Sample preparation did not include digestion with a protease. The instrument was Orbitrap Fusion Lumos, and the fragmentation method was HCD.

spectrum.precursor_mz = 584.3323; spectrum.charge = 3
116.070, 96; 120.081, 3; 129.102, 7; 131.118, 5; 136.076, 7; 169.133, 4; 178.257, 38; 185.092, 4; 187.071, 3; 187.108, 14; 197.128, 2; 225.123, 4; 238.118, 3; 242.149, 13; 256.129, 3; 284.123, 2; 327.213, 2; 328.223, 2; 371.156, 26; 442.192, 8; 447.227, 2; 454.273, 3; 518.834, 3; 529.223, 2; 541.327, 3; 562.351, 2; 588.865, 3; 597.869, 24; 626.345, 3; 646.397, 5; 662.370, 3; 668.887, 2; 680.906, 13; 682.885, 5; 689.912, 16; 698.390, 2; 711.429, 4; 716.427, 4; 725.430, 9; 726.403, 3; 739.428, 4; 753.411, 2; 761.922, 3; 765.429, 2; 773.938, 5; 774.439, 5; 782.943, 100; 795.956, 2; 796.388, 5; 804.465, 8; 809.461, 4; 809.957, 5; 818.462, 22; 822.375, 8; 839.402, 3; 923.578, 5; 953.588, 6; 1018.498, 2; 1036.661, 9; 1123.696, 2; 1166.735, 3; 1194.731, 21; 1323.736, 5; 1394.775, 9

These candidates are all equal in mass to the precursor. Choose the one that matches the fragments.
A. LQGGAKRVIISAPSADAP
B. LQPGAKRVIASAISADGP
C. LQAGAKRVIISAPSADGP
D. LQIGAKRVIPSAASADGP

Option A. Ion types: b and y; matched: 16 for A, 3 for B, 4 for C and 3 for D.

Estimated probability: 99%
Assigned peaks:
116.070: y1
185.092: internal PS
187.071: internal AD
187.108: y2
225.123: b2-NH3
238.118: internal SAP-H2O
242.149: b2
256.129: internal SAP
284.123: y3-H2O
371.156: internal PSAD
442.192: y5-H2O
518.834: b10^2
562.351: b11^2
588.865: b12-H2O^2
597.869: b12^2
646.397: b13^2
680.906: b14-H2O^2
689.912: b14^2
711.429: b7
716.427: b15-H2O^2
725.430: b15^2
773.938: b16-H2O^2
774.439: b16-H2O^2 isotope
782.943: b16^2
809.461: b17-H2O^2
809.957: b17-H2O^2 isotope
818.462: b17^2
923.578: b9
1036.661: b10
1123.696: b11
1166.735: a12
1194.731: b12